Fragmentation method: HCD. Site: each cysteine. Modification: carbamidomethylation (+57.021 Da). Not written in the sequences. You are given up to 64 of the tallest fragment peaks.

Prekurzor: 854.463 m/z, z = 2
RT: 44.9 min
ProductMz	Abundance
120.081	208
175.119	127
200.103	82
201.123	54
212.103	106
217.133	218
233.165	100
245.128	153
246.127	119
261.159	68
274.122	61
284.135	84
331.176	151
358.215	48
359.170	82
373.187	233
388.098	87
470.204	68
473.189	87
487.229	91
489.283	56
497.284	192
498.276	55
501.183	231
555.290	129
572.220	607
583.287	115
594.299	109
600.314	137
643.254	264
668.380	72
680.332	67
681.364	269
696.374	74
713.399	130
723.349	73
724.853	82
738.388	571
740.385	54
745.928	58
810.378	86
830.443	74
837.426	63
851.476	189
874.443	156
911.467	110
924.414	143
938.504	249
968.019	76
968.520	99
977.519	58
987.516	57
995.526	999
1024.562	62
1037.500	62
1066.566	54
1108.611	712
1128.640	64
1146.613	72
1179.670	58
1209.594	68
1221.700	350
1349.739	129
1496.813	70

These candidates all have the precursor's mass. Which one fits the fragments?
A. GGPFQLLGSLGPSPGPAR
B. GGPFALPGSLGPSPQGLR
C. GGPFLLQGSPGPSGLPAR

A; GGPFQLLGSLGPSPGPAR.

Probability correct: 99%
Fragment ions:
175.12,y1+ +R
497.28,y5+
681.36,y7+ +PS
738.39,y8+ +G
851.48,y9+ +L
938.50,y10+ +S
995.53,y11+ +G
1108.61,y12+ +L
1221.70,y13+ +L
1349.74,y14+ +Q
1496.81,y15+ +F
212.10,b3+ +GGP
359.17,b4+ +F
487.23,b5+ +Q
600.31,b6+ +L
713.40,b7+ +L
977.52,y11-H2O+
470.20,b5-NH3+
583.29,b6-NH3+
696.37,b7-NH3+
331.18,a4+
201.12,int. SL
217.13,int. PF-CO
245.13,int. PF
373.19,int. PFQ
120.08,imm. F